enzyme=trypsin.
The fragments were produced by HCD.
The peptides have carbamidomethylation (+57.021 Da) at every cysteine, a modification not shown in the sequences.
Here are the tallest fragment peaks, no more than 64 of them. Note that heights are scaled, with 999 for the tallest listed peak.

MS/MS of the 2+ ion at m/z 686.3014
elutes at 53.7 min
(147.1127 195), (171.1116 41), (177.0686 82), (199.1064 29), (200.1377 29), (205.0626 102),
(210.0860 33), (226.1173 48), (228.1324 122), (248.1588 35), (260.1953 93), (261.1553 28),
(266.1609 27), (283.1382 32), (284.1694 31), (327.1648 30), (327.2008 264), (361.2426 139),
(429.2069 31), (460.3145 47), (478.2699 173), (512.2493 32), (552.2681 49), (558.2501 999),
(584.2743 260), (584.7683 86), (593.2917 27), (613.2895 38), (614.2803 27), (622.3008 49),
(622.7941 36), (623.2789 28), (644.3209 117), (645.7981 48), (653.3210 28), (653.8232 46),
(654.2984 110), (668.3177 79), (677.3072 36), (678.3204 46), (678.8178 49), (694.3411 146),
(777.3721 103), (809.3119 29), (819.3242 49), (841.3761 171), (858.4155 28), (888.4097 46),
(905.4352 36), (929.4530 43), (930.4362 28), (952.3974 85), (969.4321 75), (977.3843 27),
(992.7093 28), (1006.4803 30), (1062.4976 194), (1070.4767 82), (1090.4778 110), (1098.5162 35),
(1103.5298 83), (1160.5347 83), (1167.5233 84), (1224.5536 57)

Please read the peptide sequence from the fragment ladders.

The precursor appears at m/z 686.3014 with charge 2+; its neutral mass is 1370.588 Da.

y ladder (C-terminus first), start = water + proton (19.018):
y1 147.1127: +128.0949 = K
y2 260.1953: +113.0826 = L/I
y4 478.2699: +218.0746 = maybe A + M(+15.99), or M + S; order not shown
y5 593.2917: +115.0218 = D
y6 694.3411: +101.0494 = T
y7 841.3761: +147.0350 = M(+15.99)
y8 969.4321: +128.0560 = Q
y9 1070.4767: +101.0446 = T
y10 1167.5233: +97.0466 = P
y11 1224.5536: +57.0303 = G
Subtracting the last y ion from MH+: 147.04 = M(+15.99)

Sequence with mass gaps: M(+15.99)GPTQM(+15.99)TD<218.0746>LK. Leu and Ile weigh the same, so both are written L.

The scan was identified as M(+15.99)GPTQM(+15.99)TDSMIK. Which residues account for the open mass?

SM weighs 218.073, for the gap of 218.0746.
The whole peptide comes to 1370.588 Da, against 1370.588 measured.

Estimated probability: 99%
Marked peaks: y10++ = 584.27 | y1+ = 147.11 | y4+ = 478.27 | y7+ = 841.38 | y6+ = 694.34 | prec-CH4SO++ = 654.30 | y7-CH4SO+ = 777.37 | b2+ = 205.06 | y2+ = 260.20 | y8-NH3+ = 952.40 | y10+ = 1167.52 | y10-CH4SO+ = 1103.53 | y9+ = 1070.48 | a2+ = 177.07 | y8+ = 969.43 | y11+ = 1224.55 | y10-CH4SO++ = 552.27 | y6-NH3+ = 677.31 | y8-CH4SO+ = 905.44 | y9-CH4SO+ = 1006.48 | int PTQ = 327.16 | y5+ = 593.29